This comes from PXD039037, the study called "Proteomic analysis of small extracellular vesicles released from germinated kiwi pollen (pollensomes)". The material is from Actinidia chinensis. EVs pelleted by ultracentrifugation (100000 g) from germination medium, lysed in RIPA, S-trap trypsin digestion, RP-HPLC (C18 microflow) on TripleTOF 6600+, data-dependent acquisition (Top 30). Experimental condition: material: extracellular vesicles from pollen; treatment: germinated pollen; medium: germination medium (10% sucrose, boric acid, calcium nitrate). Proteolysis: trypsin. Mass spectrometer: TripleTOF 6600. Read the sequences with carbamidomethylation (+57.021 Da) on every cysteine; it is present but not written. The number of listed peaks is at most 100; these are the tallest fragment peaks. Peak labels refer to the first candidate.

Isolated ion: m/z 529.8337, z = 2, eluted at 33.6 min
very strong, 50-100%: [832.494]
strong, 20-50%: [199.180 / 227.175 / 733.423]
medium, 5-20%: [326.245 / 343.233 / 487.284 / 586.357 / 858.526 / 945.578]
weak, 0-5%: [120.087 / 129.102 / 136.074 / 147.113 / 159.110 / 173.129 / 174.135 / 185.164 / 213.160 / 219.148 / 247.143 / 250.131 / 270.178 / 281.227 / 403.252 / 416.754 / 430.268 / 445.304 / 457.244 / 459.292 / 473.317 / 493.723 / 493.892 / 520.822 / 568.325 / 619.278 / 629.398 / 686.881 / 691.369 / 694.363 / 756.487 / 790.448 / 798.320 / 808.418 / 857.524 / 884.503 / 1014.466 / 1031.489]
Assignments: y1 +K at 147.113 | y3 +PV at 343.233 | y4 +S at 430.268 | y5 +G at 487.284 | y6 +V at 586.357 | y7 +F at 733.423 | y8 +V at 832.494 | y8²⁺ at 416.754 | y9 +I at 945.578 | b2 +II at 227.175 | b3 +V at 326.245 | b4 +F at 473.317 | b6 +VG at 629.398 | y1-H2O at 129.102 | a2 at 199.180 | p-H2O²⁺ at 520.822 | internal-IV-CO at 185.164 | internal-IV at 213.160 | internal-VF-CO at 219.148 | internal-VF at 247.143
Proposed peptide: IIVFVGSPVK
How sure: very strong, 99%
Next best: none close
Modifications: none
Explained intensity: 85%
Observed mass: 1057.653 Da